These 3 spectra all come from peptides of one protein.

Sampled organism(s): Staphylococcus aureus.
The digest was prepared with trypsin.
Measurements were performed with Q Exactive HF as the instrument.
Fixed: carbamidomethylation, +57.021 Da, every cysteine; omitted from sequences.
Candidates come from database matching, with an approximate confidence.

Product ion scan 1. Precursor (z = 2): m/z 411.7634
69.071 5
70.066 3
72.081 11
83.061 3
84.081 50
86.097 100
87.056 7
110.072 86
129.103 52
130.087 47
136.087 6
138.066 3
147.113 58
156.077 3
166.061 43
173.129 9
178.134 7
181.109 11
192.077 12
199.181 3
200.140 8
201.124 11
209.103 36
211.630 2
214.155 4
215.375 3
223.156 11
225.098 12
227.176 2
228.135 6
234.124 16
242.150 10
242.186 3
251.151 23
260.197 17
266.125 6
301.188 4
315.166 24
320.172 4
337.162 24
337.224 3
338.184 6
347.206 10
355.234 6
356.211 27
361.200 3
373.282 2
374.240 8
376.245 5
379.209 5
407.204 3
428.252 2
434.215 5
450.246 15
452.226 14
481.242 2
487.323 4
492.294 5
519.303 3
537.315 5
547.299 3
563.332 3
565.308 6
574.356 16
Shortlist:
- AHQLIIK - secure
Fragment annotation: 84.081 Imm-K-NH3 | 86.097 Imm-L/I | 110.072 Imm-H | 129.103 y1-H2O | 130.087 y1-NH3 | 147.113 y1 | 181.109 a2 | 199.181 internal-LI-CO | 209.103 b2 | 214.155 internal-QL-CO | 227.176 internal-LI | 242.150 internal-QL | 242.186 y2-H2O | 260.197 y2 | 266.125 internal-HQ | 337.162 b3 | 355.234 internal-QLI | 373.282 y3 | 376.245 y6^2+ | 379.209 internal-HQL | 450.246 b4 | 492.294 internal-HQLI | 563.332 b5

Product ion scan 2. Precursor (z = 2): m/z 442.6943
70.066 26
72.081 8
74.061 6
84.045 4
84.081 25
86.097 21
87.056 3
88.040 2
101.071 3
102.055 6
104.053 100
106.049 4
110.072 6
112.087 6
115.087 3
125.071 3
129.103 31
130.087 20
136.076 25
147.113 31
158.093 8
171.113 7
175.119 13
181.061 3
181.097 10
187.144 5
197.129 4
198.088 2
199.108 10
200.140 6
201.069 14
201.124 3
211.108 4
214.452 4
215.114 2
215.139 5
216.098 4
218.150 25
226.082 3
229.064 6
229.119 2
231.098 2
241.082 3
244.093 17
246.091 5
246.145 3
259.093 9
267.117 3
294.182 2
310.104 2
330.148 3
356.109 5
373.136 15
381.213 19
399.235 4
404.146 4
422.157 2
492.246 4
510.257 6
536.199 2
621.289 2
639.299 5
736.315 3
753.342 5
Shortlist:
- MNEEYAK - secure
Fragment annotation: 84.045 Imm-E-H2O | 84.081 Imm-K-NH3 | 87.056 Imm-N | 102.055 Imm-E | 104.053 Imm-M | 129.103 y1-H2O | 130.087 y1-NH3 | 136.076 Imm-Y | 147.113 y1 | 200.140 y2-H2O | 201.124 y2-NH3 | 216.098 internal-NE-CO | 218.150 y2 | 226.082 internal-NE-H2O | 229.064 b2-NH3 | 231.098 internal-EE-CO | 241.082 internal-EE-H2O | 244.093 internal-NE | 246.091 b2 | 259.093 internal-EE | 373.136 internal-NEE | 381.213 y3 | 404.146 internal-EEY-H2O | 422.157 internal-EEY | 492.246 y4-H2O | 510.257 y4 | 536.199 internal-NEEY | 621.289 y5-H2O | 639.299 y5 | 736.315 y6-NH3 | 753.342 y6

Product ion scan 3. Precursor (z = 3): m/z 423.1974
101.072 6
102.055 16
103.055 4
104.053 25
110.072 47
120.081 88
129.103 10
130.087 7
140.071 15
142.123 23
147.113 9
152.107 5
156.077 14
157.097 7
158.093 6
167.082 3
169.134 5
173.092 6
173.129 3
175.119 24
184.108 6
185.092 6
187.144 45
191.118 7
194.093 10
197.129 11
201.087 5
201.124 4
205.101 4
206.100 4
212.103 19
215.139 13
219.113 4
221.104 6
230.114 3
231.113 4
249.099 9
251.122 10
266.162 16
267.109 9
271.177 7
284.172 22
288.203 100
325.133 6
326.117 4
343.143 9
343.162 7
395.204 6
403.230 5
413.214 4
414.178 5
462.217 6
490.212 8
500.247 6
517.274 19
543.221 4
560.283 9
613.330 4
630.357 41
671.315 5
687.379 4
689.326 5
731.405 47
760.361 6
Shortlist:
- QTMFAEFEHK - secure
Fragment annotation: 101.072 a1 | 102.055 Imm-E | 104.053 Imm-M | 110.072 Imm-H | 120.081 Imm-F | 129.103 y1-H2O | 130.087 y1-NH3 | 147.113 y1 | 212.103 b2-H2O | 230.114 b2 | 266.162 y2-H2O | 284.172 y2 | 343.143 b3-H2O | 395.204 y3-H2O | 413.214 y3 | 414.178 internal-FEH | 490.212 b4-H2O | 543.221 internal-EFEH | 560.283 y4 | 671.315 y5-H2O | 689.326 y5 | 760.361 y6

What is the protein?
Oligopeptidase F (SAV1000, A0A0H3JQU5).

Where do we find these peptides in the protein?
AHQLIIK (100-106), QTMFAEFEHK (461-470), MNEEYAK (486-492).

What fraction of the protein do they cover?
Covered: 24 of 602 residues = 4%.